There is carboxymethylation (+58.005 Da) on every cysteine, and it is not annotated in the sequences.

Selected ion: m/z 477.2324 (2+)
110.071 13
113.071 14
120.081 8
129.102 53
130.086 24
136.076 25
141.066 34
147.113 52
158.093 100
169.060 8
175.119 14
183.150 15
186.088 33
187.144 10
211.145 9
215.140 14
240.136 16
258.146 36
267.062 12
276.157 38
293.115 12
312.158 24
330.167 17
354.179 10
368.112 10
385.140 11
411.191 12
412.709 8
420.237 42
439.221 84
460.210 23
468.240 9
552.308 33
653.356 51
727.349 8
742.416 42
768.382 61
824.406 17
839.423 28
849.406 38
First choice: NADTLYEK (confidence 0.99)
Modifications: none; Chemical formula: C41H64N10O16; Calculated monoisotopic mass: 952.4502 Da; Precursor mass error: +0.1 ppm; Intensity explained: 67%; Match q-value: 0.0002; Protein: Ankyrin repeat domain-containing protein 26 (ANKRD26, Q9UPS8); Position in protein: 804-811; Taxon: Homo sapiens; Residues the ladder does not order: none
Peak identities: y(1)-H2O at 129.102 | y(1)-NH3 at 130.086 | imm. Y at 136.076 | y(1) at 147.113 | a(2) at 158.093 | b(2)-NH3 at 169.060 | b(2) at 186.088 | internal-TL-CO at 187.144 | internal-TL at 215.140 | y(2)-H2O at 258.146 | y(2) at 276.157 | internal-YE at 293.115 | internal-DTL-H2O at 312.158 | internal-DTL at 330.167 | b(4)-NH3 at 385.140 | y(3) at 439.221 | y(4) at 552.308 | y(5) at 653.356 | y(6) at 768.382 | y(7) at 839.423

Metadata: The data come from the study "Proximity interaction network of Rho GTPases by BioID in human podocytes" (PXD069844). Sample organism: Homo sapiens. Experimental condition: material: immortalized podocytes, streptavidin pulldown; treatment: BioID bait Rac1; genotype: wild type. The protein sample was treated with trypsin for digestion. The data come from Orbitrap Fusion.